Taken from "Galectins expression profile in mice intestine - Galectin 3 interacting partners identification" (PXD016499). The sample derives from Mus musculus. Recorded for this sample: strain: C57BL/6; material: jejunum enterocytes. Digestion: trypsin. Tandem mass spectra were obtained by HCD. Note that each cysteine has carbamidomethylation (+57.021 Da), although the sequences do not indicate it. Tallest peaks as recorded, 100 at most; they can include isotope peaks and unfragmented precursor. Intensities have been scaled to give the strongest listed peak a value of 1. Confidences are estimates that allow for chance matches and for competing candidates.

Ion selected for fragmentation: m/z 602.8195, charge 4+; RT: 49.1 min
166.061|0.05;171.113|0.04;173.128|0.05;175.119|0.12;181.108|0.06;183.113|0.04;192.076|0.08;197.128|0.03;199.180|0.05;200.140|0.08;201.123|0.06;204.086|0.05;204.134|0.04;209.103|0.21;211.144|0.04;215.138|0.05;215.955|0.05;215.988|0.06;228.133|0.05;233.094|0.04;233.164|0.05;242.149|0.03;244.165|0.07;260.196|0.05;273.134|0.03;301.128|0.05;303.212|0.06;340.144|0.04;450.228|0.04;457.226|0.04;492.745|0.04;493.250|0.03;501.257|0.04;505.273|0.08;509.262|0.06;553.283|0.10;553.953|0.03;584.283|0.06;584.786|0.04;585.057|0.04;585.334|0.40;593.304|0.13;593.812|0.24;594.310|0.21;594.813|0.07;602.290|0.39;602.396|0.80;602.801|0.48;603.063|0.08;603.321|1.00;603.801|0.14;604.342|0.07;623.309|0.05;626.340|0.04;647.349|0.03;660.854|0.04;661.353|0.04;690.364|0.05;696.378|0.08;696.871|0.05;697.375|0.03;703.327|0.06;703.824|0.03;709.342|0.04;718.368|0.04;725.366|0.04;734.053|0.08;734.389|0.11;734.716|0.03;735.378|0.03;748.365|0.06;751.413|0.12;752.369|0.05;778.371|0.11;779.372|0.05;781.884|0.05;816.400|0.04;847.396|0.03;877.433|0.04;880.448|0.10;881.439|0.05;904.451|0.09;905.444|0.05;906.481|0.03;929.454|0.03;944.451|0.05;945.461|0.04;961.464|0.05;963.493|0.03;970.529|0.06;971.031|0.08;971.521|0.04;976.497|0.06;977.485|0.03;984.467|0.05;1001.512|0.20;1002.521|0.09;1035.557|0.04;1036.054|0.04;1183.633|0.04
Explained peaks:
* 303.21 = y2 +RK
* 505.27 = y4 +SD
* 751.41 = y6 +FV
* 880.45 = y7 +E
* 509.26 = y8(2+) +H
* 970.53 = y17(2+)
* 647.35 = y17(3+)
* 690.36 = y18(3+) +E
* 734.05 = y19(3+) +M
* 585.06 = y20(4+) +H
* 209.10 = b2 +AH
* 340.14 = b3 +M
* 696.38 = b13(2+)
* 553.28 = b15(3+) +HE
* 181.11 = a2
* 734.39 = y19(3+) isotope
* 734.72 = y19(3+) 2nd isotope
* 971.03 = y17(2+) isotope
Peptide matches:
1. AHMEGSTVVRPLLHEFVSDRK (high, 90%)
Theoretical neutral mass: 2407.2430 Da
Precursor error: +2.4 ppm
Intensity explained: 16%
Backbone bonds with an ion: 9 of 20
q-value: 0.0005
Source protein: Sucrase-isomaltase, intestinal (Mgam, A0A571BF69)
Location: 2495-2515